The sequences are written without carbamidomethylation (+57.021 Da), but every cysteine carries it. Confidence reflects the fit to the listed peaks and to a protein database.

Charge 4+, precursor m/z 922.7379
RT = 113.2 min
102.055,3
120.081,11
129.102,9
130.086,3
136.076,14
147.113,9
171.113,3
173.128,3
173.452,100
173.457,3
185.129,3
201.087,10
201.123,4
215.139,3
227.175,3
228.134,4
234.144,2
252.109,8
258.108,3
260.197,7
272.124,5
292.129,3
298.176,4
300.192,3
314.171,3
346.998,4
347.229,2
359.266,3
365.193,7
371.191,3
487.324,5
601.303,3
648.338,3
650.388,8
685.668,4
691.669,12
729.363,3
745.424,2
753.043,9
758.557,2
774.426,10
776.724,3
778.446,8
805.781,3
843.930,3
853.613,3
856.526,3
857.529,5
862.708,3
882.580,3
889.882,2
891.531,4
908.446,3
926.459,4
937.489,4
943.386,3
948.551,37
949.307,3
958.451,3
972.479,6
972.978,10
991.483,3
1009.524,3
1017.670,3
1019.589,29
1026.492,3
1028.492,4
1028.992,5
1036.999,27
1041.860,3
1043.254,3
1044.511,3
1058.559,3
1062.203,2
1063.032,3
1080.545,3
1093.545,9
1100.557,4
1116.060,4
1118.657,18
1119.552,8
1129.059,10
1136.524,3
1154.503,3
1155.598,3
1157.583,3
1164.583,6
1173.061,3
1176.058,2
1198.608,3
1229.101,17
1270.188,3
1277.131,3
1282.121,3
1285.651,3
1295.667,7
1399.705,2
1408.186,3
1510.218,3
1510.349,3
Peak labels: [(102.055, "imm(E)"), (129.102, "y1-H2O"), (130.086, "y1-NH3"), (136.076, "imm(Y)"), (147.113, "y1"), (171.113, "int. VA"), (185.129, "int. AI"), (201.087, "int. AE"), (215.139, "int. TL"), (228.134, "int. QV"), (252.109, "b2"), (258.108, "int. EQ"), (260.197, "y2"), (272.124, "int. AAE"), (292.129, "int. QY"), (314.171, "int. ELA"), (359.266, "y3"), (365.193, "b3"), (371.191, "int. QEL"), (487.324, "y4"), (601.303, "b10++"), (650.388, "y5"), (691.669, "b17+++"), (729.363, "b18+++"), (753.043, "b19+++"), (774.426, "b7"), (776.724, "b20+++"), (778.446, "y6"), (843.930, "b14++"), (891.531, "y7"), (908.446, "b15++"), (937.489, "b8"), (948.551, "y8"), (972.479, "b16++"), (972.978, "b16++ isotope"), (1019.589, "y9"), (1028.492, "b17-NH3++"), (1028.992, "b17-NH3++ isotope"), (1036.999, "b17++"), (1093.545, "b18++"), (1100.557, "b9"), (1118.657, "y10"), (1129.059, "b19++"), (1164.583, "b20++"), (1229.101, "b21++"), (1277.131, "b22-NH3++"), (1285.651, "b22++")]
Best match: NHLPQAIYYTLDKEEQELAAEIVAGIQYQVLK
ID confidence: 99%
Mods: none
Mass error: +0.8 ppm
Intensity explained: 57%
Backbone bonds with an ion: 24 of 31
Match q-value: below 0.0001
Protein: Metalloprotease (SMUL_2227, A0AA86E027)
Residues: 38-69
Species: Sulfurospirillum multivorans
Measured neutral mass: 3686.922 Da

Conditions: Species listed for the study: Sulfurospirillum multivorans and Sulfurospirillum cavolei NBRC 109482. The sample: material: cells; extract: crude extract, short SDS gel cleanup. The proteins were cleaved with trypsin. Data were collected with HCD fragmentation on Orbitrap Fusion.